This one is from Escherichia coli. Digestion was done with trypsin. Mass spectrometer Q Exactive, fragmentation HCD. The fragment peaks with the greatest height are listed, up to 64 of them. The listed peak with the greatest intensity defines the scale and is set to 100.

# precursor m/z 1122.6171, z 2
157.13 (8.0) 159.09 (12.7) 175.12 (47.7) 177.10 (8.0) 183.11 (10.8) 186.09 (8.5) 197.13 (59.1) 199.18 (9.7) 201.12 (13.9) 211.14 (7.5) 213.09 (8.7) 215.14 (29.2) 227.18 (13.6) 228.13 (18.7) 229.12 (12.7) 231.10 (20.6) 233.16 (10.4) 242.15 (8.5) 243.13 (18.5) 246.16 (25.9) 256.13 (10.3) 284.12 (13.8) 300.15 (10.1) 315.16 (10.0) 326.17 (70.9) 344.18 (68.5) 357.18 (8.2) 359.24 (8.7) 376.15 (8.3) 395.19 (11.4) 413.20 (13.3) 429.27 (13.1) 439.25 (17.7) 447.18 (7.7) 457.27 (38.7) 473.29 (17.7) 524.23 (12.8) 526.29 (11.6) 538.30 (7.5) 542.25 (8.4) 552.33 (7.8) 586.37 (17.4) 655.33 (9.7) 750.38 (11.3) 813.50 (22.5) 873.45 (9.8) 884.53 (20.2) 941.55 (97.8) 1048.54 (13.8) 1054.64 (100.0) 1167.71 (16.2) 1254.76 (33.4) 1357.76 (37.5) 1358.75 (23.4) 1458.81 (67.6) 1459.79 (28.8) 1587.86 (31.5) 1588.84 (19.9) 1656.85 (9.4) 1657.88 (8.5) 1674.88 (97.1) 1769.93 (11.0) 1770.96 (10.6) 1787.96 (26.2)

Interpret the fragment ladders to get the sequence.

A neutral mass of 2243.220 Da follows from the precursor at m/z 1122.6171 with charge 2+.

y series, reading in from the C-terminus, initial value water plus a proton (19.018):
y1 175.12: +156.10 = R
y2 246.16: +71.04 = A
y3 359.24: +113.08 = L/I
y4 473.29: +114.05 = N
y5 586.37: +113.08 = L/I
y7 813.50: +227.13 = a gap that fits A + R, or L/I + N, or Q + V (order open)
y8 884.53: +71.03 = A
y9 941.55: +57.02 = G
y10 1054.64: +113.09 = L/I
y11 1167.71: +113.07 = L/I
y12 1254.76: +87.05 = S
y13 1357.76: +103.00 = C
y14 1458.81: +101.05 = T
y15 1587.86: +129.05 = E
y16 1674.88: +87.02 = S
y17 1787.96: +113.08 = L/I
Whole peptide (MH+) minus the last y ion: 456.27 = an unresolved gap

From a start of one proton (1.007), the b ions read from the N-terminal end:
b2 215.14: +214.13 = a gap that fits L/I + T (order open)
b3 344.18: +129.04 = E
b4 457.27: +113.09 = L/I

Together the steps give (214.13 Da)ELLSETCSLLGA(227.13 Da)LNLAR, with each open stretch written as its mass. Each L may be isoleucine.

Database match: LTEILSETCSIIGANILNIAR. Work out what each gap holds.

LT accounts for the 214.13 gap (calc. 214.132).
NI accounts for the 227.13 gap (calc. 227.127).
Whole peptide: calculated 2243.220 Da, measured 2243.220.

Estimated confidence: 0.99
Labelled peaks: y1 (175.12); internal LS-H2O (183.11); internal AN (186.09); b2-H2O (197.13); internal IL-CO (199.18); internal LS (201.12); internal TE-H2O (213.09); b2 (215.14); internal IL (227.18); internal NI (228.13); internal TE (231.10); internal IGA (242.15); internal EI (243.13); y2 (246.16); b3-H2O (326.17); b3 (344.18); y3 (359.24); a4 (429.27); b4-H2O (439.25); b4 (457.27); y4 (473.29); b5-H2O (552.33); y5 (586.37); y7 (813.50); y8 (884.53); y9 (941.55); y10 (1054.64); y11 (1167.71); y12 (1254.76); y13 (1357.76); y14 (1458.81); y15 (1587.86); y16 (1674.88); y17 (1787.96)